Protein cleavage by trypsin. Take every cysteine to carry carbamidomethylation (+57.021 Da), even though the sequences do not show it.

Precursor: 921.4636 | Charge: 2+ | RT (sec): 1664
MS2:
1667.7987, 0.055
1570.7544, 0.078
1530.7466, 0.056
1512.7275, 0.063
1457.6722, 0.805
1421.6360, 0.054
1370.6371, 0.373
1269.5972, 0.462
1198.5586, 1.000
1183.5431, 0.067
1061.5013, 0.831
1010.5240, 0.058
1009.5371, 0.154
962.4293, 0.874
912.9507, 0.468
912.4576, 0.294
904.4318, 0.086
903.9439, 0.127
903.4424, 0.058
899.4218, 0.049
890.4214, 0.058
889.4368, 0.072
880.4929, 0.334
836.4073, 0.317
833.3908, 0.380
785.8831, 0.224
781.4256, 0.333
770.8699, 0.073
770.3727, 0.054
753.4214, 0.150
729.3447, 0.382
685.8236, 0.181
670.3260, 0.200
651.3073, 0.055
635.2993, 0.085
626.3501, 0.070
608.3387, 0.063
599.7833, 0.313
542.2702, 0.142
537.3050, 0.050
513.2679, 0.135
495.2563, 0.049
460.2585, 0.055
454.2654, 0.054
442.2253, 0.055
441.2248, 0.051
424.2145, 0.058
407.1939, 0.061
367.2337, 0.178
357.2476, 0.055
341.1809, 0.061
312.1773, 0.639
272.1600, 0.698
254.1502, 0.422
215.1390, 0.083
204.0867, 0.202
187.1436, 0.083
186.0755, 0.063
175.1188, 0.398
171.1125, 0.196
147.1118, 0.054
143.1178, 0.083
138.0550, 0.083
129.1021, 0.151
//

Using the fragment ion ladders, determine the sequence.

The precursor, m/z 921.4636 with charge state 2+, has neutral mass 1840.913 Da.

In the y series, reading runs from the C-terminus and begins at water plus a proton (19.018):
y1 175.1188: +156.1010 = R
y2 312.1773: +137.0585 = H
y3 441.2248: +129.0475 = E
y4 542.2702: +101.0454 = T
y5 670.3260: +128.0558 = Q
y6 833.3908: +163.0648 = Y
y7 962.4293: +129.0385 = E
y8 1061.5013: +99.0720 = V
y9 1198.5586: +137.0573 = H
y10 1269.5972: +71.0386 = A
y11 1370.6371: +101.0399 = T
y12 1457.6722: +87.0351 = S
y13 1570.7544: +113.0822 = L/I
Delta (MH+ - last y): 271.17 = a gap, left open

We read the b series from the N-terminus, starting from a proton (1.007):
b2 171.1125: +170.1052 = a mass that would fit A + V, or G + L/I
b3 272.1600: +101.0475 = T
b 781.4256: +509.2656 = a gap, left open
b 880.4929: +99.0673 = V
b 1009.5371: +129.0442 = E
b 1530.7466: +521.2095 = a gap, left open
b 1667.7987: +137.0521 = H
Last b ion to MH+ minus water: 156.11 = R

So far the sequence reads {170.1052}TLSTAHVEYQTEHR, with masses in place of the unread parts. I and L are not distinguished.

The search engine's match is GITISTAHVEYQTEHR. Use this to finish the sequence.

- GI: calculated 170.106, observed 170.1052
The peptide's calculated mass is 1840.907 Da.

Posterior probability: 99%
Ions assigned:
m/z 143.12: a2
m/z 171.11: b2
m/z 175.12: y1
m/z 187.14: internal IT-CO
m/z 215.14: internal IT
m/z 254.15: b3-H2O
m/z 272.16: b3
m/z 312.18: y2
m/z 367.23: b4-H2O
m/z 441.22: y3
m/z 454.27: b5-H2O
m/z 542.27: y4
m/z 599.78: y9(2+)
m/z 626.35: b7-H2O
m/z 635.30: y10(2+)
m/z 670.33: y5
m/z 685.82: y11(2+)
m/z 729.34: y12(2+)
m/z 753.42: a8
m/z 781.43: b8
m/z 785.88: y13(2+)
m/z 833.39: y6
m/z 836.41: y14(2+)
m/z 880.49: b9
m/z 912.46: precursor-H2O(2+)
m/z 912.95: precursor-NH3(2+)
m/z 962.43: y7
m/z 1009.54: b10
m/z 1061.50: y8
m/z 1198.56: y9
m/z 1269.60: y10
m/z 1370.64: y11
m/z 1457.67: y12
m/z 1512.73: b14-H2O
m/z 1530.75: b14
m/z 1570.75: y13
m/z 1667.80: b15